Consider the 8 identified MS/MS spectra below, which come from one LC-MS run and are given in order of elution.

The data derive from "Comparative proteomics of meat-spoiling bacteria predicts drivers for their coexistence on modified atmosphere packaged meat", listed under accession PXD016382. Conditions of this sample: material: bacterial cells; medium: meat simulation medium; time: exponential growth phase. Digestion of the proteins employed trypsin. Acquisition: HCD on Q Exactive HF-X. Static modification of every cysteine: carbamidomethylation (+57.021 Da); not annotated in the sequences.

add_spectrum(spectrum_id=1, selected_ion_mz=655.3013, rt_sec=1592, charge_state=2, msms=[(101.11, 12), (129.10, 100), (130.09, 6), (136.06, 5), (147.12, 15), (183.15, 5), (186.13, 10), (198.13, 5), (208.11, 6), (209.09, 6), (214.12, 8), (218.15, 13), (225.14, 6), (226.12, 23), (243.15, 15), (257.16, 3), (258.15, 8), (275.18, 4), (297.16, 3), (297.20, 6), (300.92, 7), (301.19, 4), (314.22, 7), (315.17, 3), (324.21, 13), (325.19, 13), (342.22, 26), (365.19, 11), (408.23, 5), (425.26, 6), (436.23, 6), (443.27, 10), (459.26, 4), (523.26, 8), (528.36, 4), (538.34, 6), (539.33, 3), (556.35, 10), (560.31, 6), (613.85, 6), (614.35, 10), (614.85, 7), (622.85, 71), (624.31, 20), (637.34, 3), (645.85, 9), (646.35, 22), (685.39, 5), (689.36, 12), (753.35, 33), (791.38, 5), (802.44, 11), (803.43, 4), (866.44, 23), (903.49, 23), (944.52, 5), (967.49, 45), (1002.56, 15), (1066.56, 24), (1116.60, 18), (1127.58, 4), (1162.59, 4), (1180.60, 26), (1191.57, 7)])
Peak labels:
m/z 147.12: y1+ +K
m/z 275.18: y2+ +Q
m/z 791.38: y6+
m/z 130.09: y1-NH3+
m/z 258.15: y2-NH3+
Assignment: EM[Oxidation]IEHYTDQK - good, 90%
Modifications: oxidation on M2 | Precursor error: +17.1 ppm | Share of listed intensity explained: 5%

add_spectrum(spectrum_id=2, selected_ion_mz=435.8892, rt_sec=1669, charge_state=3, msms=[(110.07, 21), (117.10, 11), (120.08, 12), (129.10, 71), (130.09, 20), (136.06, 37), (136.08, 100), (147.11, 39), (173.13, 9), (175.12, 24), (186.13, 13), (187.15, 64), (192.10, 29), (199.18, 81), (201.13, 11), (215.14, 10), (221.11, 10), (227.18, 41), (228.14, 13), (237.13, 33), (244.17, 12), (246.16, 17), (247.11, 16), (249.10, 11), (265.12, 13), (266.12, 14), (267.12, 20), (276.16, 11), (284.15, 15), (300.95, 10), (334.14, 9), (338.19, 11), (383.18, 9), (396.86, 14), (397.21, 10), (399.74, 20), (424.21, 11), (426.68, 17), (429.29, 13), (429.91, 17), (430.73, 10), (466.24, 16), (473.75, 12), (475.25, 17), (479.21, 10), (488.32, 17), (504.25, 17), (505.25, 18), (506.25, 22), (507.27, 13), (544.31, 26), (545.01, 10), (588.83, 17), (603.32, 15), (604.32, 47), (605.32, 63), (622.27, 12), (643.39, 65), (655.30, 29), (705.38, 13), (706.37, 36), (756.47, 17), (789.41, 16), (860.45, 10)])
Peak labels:
m/z 175.12: y1+ +R
m/z 338.19: y2+ +Y
m/z 475.25: y3+ +H
m/z 789.41: y6+ +SNL
m/z 860.45: y7+ +A
m/z 430.73: y7++
m/z 466.24: y8++ +A
m/z 228.14: b2+ +VQ
m/z 110.07: immonium H
m/z 136.08: immonium Y
Assignment: VQM[Oxidation]AASNLHYR - firm, 99%
Modifications: oxidation on M3 | Precursor error: +12.4 ppm | Share of listed intensity explained: 16%
Looks chimeric with: ILVDGKPK/2 at m/z 435.28, with y1+ 147.11, b2+ 227.18, y2+ 244.17, y4+ 429.29, y5+ 544.31, y6+ 643.39, y7+ 756.47

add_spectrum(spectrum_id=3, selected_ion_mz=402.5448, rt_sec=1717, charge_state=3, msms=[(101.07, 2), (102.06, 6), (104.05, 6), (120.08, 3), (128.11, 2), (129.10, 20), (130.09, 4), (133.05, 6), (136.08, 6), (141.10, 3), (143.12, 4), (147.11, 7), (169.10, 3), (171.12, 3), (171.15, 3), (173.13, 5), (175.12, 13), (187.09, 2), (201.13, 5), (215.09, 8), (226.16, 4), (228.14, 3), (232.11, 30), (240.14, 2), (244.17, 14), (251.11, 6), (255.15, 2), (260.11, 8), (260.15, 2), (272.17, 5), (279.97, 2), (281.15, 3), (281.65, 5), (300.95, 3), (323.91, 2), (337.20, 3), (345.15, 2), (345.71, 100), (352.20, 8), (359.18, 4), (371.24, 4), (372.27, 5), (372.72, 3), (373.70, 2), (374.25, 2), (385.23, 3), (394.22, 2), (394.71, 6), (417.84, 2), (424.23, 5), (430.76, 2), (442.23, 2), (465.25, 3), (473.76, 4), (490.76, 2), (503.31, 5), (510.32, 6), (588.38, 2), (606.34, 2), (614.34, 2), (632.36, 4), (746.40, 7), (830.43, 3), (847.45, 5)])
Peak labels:
m/z 147.11: y1+ +K
m/z 244.17: y2+ +P
m/z 372.27: y3+ +K
m/z 503.31: y4+ +M
m/z 632.36: y5+ +E
m/z 746.40: y6+ +N
m/z 373.70: y6++
m/z 847.45: y7+ +T
m/z 424.23: y7++
m/z 473.76: y8++ +V
m/z 260.11: b2+ +CV
m/z 359.18: b3+ +V
m/z 129.10: y1-H2O+
m/z 130.09: y1-NH3+
m/z 226.16: y2-H2O+
m/z 614.34: y5-H2O+
m/z 830.43: y7-NH3+
m/z 465.25: y8-NH3++
m/z 133.05: a1+
m/z 232.11: a2+
m/z 345.15: internal-TNE
m/z 102.06: immonium E
m/z 104.05: immonium M
Assignment: CVVTNEMKPK - firm, 99%
Modifications: only the fixed ones | Precursor error: +15.0 ppm | Share of listed intensity explained: 38%

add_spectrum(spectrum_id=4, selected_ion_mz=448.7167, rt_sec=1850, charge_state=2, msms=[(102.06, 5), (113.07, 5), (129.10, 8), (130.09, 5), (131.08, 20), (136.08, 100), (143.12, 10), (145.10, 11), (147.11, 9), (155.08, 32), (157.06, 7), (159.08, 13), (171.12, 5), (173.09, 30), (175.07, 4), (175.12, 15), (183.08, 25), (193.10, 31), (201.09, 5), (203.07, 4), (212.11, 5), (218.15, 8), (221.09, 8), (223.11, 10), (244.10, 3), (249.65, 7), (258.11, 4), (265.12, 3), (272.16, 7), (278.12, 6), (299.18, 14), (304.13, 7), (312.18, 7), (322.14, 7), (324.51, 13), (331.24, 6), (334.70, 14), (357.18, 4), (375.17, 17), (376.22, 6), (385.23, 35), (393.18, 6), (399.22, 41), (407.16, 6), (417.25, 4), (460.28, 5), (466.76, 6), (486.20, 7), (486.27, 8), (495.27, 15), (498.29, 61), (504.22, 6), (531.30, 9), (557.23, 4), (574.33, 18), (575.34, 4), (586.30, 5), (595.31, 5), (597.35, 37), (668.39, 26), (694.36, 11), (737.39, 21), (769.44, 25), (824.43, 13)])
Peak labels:
m/z 175.12: y1+ +R
m/z 417.25: y3+ +LE
m/z 531.30: y4+ +N
m/z 694.36: y5+ +Y
m/z 203.07: b2+ +SD
m/z 175.07: a2+
m/z 102.06: immonium E
m/z 136.08: immonium Y
Assignment: SDYNLER - firm, 98%
Modifications: none | Precursor error: +17.0 ppm | Share of listed intensity explained: 17%

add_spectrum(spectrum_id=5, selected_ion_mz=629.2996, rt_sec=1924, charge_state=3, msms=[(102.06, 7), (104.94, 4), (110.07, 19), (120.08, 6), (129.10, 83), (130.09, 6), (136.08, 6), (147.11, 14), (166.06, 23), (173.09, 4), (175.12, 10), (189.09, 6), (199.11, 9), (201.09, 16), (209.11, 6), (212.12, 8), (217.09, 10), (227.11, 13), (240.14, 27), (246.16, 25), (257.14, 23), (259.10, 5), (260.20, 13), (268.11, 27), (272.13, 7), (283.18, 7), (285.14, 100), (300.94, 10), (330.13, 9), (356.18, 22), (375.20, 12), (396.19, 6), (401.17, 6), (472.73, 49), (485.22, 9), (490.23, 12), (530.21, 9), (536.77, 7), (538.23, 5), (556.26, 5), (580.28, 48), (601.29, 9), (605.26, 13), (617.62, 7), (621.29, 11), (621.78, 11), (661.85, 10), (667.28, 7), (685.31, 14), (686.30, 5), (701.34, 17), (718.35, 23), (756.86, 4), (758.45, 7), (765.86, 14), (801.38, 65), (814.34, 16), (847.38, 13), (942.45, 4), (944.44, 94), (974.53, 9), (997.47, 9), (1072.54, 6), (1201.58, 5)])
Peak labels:
m/z 175.12: y1+ +R
m/z 246.16: y2+ +A
m/z 375.20: y3+ +E
m/z 490.23: y4+ +D
m/z 605.26: y5+ +D
m/z 718.35: y6+ +L
m/z 847.38: y7+ +E
m/z 944.44: y8+ +P
m/z 472.73: y8++
m/z 1072.54: y9+ +K
m/z 536.77: y9++
m/z 1201.58: y10+ +E
m/z 701.34: y12++ +AE
m/z 765.86: y13++ +E
m/z 801.38: y14++ +A
m/z 580.28: y15+++ +H
m/z 285.14: b2+ +FH
m/z 356.18: b3+ +A
m/z 485.22: b4+ +E
m/z 556.26: b5+ +A
m/z 685.31: b6+ +E
m/z 814.34: b7+ +E
m/z 942.45: b8+ +K
m/z 756.86: y13-H2O++
m/z 257.14: a2+
m/z 173.09: internal-AE-CO
m/z 199.11: internal-PE-CO
m/z 201.09: internal-AE
m/z 209.11: internal-HA
m/z 227.11: internal-PE
m/z 259.10: internal-EE
m/z 272.13: internal-AEA
m/z 330.13: internal-EAE
m/z 401.17: internal-AEAE
m/z 102.06: immonium E
m/z 110.07: immonium H
m/z 120.08: immonium F
Assignment: FHAEAEEKPELDDEAR - firm, 99%
Modifications: none | Precursor error: +14.8 ppm | Share of listed intensity explained: 67%

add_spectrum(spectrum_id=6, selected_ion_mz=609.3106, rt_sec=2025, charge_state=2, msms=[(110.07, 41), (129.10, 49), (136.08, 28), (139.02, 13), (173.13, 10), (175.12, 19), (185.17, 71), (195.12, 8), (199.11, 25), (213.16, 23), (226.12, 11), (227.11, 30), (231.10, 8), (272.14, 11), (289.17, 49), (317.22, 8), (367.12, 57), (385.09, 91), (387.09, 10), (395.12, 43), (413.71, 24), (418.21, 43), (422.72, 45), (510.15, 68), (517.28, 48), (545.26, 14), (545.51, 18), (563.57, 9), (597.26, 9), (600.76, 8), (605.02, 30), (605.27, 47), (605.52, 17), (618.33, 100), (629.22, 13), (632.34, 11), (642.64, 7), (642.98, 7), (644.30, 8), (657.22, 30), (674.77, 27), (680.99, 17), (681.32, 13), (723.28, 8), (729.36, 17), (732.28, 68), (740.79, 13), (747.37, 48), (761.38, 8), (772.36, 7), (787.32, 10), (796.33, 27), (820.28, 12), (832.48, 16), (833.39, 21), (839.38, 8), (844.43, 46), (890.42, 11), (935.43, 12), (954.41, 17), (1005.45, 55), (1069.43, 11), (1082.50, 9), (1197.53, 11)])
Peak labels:
m/z 317.22: y3+ +IGK
m/z 632.34: y6+ +GEE
m/z 761.38: y7+ +E
m/z 890.42: y8+ +E
m/z 1005.45: y9+ +D
m/z 213.16: b2+ +VI
m/z 129.10: y1-H2O+
m/z 185.17: a2+
Assignment: VIDEEGEEIGK - good, 90%
Modifications: none | Precursor error: +20.0 ppm | Share of listed intensity explained: 14%

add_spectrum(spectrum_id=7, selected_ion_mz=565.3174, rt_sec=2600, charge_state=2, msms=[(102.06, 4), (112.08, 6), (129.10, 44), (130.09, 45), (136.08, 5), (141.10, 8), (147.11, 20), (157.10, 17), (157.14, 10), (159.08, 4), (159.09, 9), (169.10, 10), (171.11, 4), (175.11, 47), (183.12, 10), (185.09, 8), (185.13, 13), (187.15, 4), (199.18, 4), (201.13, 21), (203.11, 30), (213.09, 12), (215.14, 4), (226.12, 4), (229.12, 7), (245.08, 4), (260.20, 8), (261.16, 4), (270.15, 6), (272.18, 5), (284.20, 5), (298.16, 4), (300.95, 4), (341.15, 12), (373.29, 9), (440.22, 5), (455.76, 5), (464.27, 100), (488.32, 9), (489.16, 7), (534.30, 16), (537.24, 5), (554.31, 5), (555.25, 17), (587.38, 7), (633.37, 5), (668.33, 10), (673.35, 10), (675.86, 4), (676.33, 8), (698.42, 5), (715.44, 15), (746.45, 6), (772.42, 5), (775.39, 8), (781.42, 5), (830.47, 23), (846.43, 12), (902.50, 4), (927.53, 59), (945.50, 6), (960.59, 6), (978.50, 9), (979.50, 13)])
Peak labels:
m/z 147.11: y1+ +K
m/z 260.20: y2+ +L
m/z 373.29: y3+ +I
m/z 488.32: y4+ +D
m/z 587.38: y5+ +V
m/z 715.44: y6+ +Q
m/z 830.47: y7+ +D
m/z 927.53: y8+ +P
m/z 464.27: y8++
m/z 203.11: b2+ +TT
m/z 129.10: y1-H2O+
m/z 130.09: y1-NH3+
m/z 698.42: y6-NH3+
m/z 455.76: y8-NH3++
m/z 185.09: b2-H2O+
m/z 175.11: a2+
m/z 201.13: internal-DI-CO
m/z 213.09: internal-PD
m/z 229.12: internal-DI
m/z 341.15: internal-PDQ
m/z 440.22: internal-PDQV
m/z 555.25: internal-PDQVD
m/z 668.33: internal-PDQVDI
Assignment: TTPDQVDILK - firm, 99%
Modifications: none | Precursor error: +15.6 ppm | Share of listed intensity explained: 65%
Looks chimeric with: ALVAVEGDIDK/2 at m/z 565.32, with b2+ 185.13, b3+ 284.20, y7+ 775.39, y8+ 846.43, y9+ 945.50

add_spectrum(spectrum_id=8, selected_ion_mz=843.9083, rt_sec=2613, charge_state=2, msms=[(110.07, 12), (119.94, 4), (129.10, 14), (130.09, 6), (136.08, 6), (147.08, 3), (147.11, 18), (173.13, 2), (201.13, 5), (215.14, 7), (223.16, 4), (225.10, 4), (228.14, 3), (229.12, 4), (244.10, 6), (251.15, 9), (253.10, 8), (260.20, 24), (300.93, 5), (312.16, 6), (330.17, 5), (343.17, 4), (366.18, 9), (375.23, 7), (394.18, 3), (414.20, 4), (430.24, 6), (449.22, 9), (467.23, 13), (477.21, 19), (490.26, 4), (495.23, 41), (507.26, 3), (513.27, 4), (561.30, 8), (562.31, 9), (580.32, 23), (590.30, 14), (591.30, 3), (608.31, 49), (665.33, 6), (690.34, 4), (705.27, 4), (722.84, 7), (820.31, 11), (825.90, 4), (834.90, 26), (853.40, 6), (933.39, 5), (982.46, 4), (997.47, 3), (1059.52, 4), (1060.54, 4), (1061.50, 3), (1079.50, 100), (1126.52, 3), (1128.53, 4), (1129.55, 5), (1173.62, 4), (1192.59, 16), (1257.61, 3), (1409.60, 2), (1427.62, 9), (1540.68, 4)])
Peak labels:
m/z 147.11: y1+ +K
m/z 260.20: y2+ +L
m/z 375.23: y3+ +D
m/z 490.26: y4+ +D
m/z 561.30: y5+ +A
m/z 690.34: y6+ +E
m/z 853.40: y7+ +Y
m/z 982.46: y8+ +E
m/z 1079.50: y9+ +P
m/z 1192.59: y10+ +L
m/z 665.33: y11++ +H
m/z 722.84: y12++ +D
m/z 495.23: b4+
m/z 608.31: b5+ +L
m/z 997.47: b8+ +PEY
m/z 1126.52: b9+ +E
m/z 1427.62: b12+ +ADD
m/z 129.10: y1-H2O+
m/z 130.09: y1-NH3+
m/z 1061.50: y9-H2O+
m/z 477.21: b4-H2O+
m/z 590.30: b5-H2O+
m/z 1409.60: b12-H2O+
m/z 215.14: a2+
m/z 330.17: a3+
m/z 467.23: a4+
m/z 580.32: a5+
m/z 834.90: prec-H2O++
m/z 201.13: internal-ID-CO
m/z 223.16: internal-HL-CO
m/z 225.10: internal-DH-CO
m/z 229.12: internal-ID
m/z 251.15: internal-HL
m/z 253.10: internal-DH
m/z 366.18: internal-IDH
m/z 110.07: immonium H
m/z 136.08: immonium Y
Assignment: EIDHLPEYEADDLK - firm, 99%
Modifications: none | Precursor error: +14.0 ppm | Share of listed intensity explained: 80%
Looks chimeric with: DQVAVIGQSGDLAPADK/2 at m/z 842.44, with b2+ 244.10, b3+ 343.17, b4+ 414.20, y4+ 430.24, b5+ 513.27